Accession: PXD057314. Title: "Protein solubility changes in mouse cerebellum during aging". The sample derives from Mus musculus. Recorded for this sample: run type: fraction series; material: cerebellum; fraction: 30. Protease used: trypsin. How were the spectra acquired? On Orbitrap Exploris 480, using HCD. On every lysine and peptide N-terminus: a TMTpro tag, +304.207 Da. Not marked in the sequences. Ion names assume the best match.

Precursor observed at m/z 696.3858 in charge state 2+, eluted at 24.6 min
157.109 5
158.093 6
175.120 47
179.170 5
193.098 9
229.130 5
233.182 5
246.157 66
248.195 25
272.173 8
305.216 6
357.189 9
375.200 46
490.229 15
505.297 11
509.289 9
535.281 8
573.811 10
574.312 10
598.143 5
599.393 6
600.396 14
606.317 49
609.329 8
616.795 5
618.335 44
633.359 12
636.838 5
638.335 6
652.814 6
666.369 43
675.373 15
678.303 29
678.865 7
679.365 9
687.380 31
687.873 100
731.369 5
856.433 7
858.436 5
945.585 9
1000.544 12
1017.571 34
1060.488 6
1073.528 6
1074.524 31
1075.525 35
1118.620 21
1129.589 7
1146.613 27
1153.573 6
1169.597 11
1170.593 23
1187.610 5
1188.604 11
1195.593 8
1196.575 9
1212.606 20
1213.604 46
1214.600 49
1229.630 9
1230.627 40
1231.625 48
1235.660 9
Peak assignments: [(157.109, "y1-H2O"), (158.093, "y1-NH3"), (175.120, "y1"), (229.130, "y2-NH3"), (246.157, "y2"), (305.216, "whole tag"), (357.189, "y3-H2O"), (375.200, "y3"), (490.229, "y4"), (505.297, "b2"), (509.289, "b6++"), (573.811, "b7++"), (574.312, "b7++ isotope"), (609.329, "b8++"), (633.359, "b3"), (687.380, "precursor-H2O++"), (687.873, "precursor-NH3++"), (1000.544, "b6-NH3"), (1017.571, "b6"), (1118.620, "a7"), (1129.589, "b7-NH3"), (1146.613, "b7")]
Best match: AEQLRDEAR
Certainty: 99%
Mods: only the fixed ones | Calculated mass: 1390.7489 Da | Mass error: +5.8 ppm | Explained intensity: 41% | Cleavages seen: 6 of 8 | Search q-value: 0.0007 | Protein: Laminin subunit beta-2 (Lamb2, Q61292) | Order not fixed by the main ion series: A1-E2, L4-R5